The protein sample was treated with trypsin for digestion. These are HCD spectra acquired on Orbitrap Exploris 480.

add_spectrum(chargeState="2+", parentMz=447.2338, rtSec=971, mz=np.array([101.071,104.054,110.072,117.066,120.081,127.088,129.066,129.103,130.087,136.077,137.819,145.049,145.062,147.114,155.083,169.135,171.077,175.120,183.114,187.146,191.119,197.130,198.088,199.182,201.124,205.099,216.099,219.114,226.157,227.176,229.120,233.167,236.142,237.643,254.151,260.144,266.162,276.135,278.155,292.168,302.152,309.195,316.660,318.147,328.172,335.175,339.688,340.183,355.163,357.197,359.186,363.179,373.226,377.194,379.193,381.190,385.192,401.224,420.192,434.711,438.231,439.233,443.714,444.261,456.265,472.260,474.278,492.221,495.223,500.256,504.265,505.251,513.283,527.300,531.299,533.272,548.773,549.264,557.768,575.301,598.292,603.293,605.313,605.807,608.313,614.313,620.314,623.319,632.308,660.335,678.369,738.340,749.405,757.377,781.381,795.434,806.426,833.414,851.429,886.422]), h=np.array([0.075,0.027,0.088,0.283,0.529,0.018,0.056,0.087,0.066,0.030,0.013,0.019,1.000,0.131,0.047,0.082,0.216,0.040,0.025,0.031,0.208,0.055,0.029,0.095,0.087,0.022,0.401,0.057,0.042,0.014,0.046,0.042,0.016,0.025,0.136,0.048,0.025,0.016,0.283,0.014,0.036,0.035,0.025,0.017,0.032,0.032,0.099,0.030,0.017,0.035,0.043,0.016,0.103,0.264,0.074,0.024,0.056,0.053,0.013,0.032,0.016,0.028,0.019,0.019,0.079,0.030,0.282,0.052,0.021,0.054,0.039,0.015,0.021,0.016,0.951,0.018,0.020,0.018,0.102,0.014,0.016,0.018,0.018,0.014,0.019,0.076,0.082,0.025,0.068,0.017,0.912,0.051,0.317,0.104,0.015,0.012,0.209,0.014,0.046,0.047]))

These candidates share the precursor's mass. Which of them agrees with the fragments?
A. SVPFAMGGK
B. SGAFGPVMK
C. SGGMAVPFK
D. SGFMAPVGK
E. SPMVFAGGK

Candidate B.

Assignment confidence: 0.99
Fragment matches: internal GA-CO at 101.071, M immonium at 104.054, a(2) at 117.066, F immonium at 120.081, internal GP-CO at 127.088, internal GA at 129.066, y(1)-H2O at 129.103, y(1)-NH3 at 130.087, b(2) at 145.062, y(1) at 147.114, internal GP at 155.083, internal PV-CO at 169.135, internal AF-CO at 191.119, internal PV at 197.130, b(3)-H2O at 198.088, internal FG at 205.099, b(3) at 216.099, internal AF at 219.114, y(4)++ at 237.643, internal GPV at 254.151, y(2)-H2O at 260.144, internal GAF at 276.135, y(2) at 278.155, internal FGP at 302.152, internal PVM at 328.172, y(6)++ at 339.688, internal GPVM at 385.192, b(5) at 420.192, p-H2O++ at 438.231, y(4)-H2O at 456.265, y(4) at 474.278, y(5) at 531.299, y(6) at 678.369, y(7) at 749.405, y(8) at 806.426